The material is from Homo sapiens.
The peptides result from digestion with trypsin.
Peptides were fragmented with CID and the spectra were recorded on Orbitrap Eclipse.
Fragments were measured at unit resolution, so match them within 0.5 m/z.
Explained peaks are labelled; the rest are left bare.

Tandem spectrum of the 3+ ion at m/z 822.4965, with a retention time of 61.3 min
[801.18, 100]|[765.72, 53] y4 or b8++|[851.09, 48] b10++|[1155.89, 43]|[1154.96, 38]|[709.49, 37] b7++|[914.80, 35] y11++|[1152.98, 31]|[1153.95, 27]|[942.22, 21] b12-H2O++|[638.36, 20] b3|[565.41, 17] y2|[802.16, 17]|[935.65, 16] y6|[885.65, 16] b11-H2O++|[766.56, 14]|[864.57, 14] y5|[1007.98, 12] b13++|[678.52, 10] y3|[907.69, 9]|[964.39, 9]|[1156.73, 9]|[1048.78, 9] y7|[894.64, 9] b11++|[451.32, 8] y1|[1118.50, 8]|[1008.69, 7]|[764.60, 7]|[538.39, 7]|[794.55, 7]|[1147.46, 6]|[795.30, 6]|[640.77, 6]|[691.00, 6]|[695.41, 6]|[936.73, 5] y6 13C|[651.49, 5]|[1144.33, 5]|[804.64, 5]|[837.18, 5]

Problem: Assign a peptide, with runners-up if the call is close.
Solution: [TMTpro]-MSDK[TMTpro]PLHLAVSLNK[TMTpro] [99%]

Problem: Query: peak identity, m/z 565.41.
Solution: m/z 565.41 is y2: the last 2 residues (NK), charge 1+.